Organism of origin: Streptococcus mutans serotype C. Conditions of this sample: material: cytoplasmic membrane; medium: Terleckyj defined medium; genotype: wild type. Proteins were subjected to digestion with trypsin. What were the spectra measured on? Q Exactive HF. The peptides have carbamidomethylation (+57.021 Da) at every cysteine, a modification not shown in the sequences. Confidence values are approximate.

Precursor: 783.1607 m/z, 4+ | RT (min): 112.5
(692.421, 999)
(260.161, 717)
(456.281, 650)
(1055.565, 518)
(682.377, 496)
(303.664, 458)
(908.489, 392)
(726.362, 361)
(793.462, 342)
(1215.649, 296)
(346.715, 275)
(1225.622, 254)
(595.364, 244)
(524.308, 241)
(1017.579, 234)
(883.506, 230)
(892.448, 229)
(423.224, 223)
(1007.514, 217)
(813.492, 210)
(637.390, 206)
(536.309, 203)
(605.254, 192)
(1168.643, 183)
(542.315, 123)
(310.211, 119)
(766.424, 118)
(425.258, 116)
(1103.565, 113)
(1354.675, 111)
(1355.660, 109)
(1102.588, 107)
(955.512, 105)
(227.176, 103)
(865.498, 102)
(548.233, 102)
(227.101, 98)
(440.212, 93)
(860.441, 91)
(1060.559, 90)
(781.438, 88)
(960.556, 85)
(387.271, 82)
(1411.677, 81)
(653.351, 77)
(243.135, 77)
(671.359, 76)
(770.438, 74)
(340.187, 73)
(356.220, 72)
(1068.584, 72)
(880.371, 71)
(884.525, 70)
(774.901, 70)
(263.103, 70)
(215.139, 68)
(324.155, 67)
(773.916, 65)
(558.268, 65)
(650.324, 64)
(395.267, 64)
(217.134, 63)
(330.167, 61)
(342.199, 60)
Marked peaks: 425.258 (y3 +IHR); 595.364 (y5 +GI); 692.421 (y6 +P); 346.715 (y6^2); 793.462 (y7 +T); 908.489 (y8 +D); 1055.565 (y9 +F); 1168.643 (y10 +I); 860.441 (b8); 1102.588 (b10 +IE); 1215.649 (b11 +I); 770.438 (b14^2 +PLN); 955.512 (b9-H2O); 217.134 (a2); 340.187 (int. EIP); 440.212 (int. PLND)
Sequence: FPGTTLDKIEIPLNDGSYIFDTPGIIHR, probability 0.90
PTMs: none
Molecular formula: C144H221N35O43
Precursor mass error: -1.5 ppm
Intensity explained: 34%
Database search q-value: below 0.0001
Source protein: Ribosome biogenesis GTPase YqeH (yqeH, A0AAX1K293)
Protein positions: 199-226
Precursor neutral mass: 3128.614 Da